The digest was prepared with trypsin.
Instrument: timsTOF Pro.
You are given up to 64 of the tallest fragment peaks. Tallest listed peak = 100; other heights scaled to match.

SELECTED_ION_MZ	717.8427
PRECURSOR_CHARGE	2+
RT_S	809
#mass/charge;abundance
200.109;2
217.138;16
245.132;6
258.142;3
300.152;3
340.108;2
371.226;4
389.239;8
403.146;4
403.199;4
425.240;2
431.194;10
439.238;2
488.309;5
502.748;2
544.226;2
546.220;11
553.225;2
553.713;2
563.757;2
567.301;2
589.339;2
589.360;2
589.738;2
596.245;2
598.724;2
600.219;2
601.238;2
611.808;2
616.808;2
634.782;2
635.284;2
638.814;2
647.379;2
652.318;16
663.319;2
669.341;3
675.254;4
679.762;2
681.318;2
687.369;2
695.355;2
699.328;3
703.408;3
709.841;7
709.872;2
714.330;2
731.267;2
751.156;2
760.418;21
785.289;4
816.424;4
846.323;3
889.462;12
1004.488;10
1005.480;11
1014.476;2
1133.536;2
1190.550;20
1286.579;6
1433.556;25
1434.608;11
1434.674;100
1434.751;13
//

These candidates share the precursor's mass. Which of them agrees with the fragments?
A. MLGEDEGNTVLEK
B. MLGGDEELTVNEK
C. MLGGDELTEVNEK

A, i.e. MLGEDEGNTVLEK.

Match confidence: near certain
Matched peaks: 217.14 -> a2 | 245.13 -> b2 | 258.14 -> y2-H2O | 371.23 -> y3-H2O | 389.24 -> y3 | 403.20 -> a4 | 431.19 -> b4 | 488.31 -> y4 | 502.75 -> y9 2+ | 546.22 -> b5 | 589.36 -> y5 | 652.32 -> y12 2+ | 675.25 -> b6 | 703.41 -> y6 | 760.42 -> y7 | 846.32 -> b8 | 889.46 -> y8 | 1004.49 -> y9 | 1133.54 -> y10 | 1190.55 -> y11 | 1434.67 -> precursor